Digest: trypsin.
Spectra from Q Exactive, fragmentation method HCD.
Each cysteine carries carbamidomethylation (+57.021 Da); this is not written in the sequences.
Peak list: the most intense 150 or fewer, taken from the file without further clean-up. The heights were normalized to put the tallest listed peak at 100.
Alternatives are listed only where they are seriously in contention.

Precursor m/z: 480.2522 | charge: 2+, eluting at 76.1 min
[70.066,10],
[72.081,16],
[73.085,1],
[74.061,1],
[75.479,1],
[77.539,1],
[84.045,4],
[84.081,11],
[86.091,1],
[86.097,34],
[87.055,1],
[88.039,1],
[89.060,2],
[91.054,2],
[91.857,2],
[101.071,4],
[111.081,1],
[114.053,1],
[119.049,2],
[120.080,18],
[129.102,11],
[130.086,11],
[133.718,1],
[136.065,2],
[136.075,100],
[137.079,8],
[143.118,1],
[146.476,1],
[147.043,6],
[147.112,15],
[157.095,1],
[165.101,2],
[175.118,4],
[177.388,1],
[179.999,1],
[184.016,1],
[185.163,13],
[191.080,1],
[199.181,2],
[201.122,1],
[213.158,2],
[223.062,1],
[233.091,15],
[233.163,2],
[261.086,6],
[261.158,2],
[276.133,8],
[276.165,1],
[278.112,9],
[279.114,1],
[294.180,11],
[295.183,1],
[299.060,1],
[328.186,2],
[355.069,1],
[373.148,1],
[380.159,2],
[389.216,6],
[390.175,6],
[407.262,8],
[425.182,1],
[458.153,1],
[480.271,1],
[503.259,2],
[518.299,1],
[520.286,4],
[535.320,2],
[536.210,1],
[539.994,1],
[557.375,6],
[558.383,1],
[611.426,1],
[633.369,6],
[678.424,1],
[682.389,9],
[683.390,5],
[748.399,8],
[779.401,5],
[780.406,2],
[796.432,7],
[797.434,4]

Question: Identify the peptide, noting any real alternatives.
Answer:
1) YNFQLFK [very strong]

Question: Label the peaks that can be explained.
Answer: {"136.075": "Imm-Y", "86.097": "Imm-L/I", "120.080": "Imm-F", "147.112": "y1", "129.102": "y1-H2O", "84.081": "Imm-K-NH3", "294.180": "y2", "130.086": "y1-NH3", "278.112": "b2", "682.389": "y5", "137.079": "Imm-Y iso1", "407.262": "y3", "276.133": "FQ internal", "796.432": "y6", "261.086": "b2-NH3", "389.216": "FQL internal", "390.175": "NFQ internal", "683.390": "y5 iso1", "779.401": "y6-NH3", "101.071": "Imm-Q", "84.045": "Imm-Q-NH3", "797.434": "y6 iso1", "535.320": "y4", "503.259": "NFQL internal", "233.163": "LF-CO internal", "780.406": "y6-NH3 iso1", "261.158": "LF internal", "279.114": "b2 iso1", "536.210": "b4-NH3", "425.182": "b3", "518.299": "y4-NH3", "87.055": "Imm-N", "295.183": "y2 iso1"}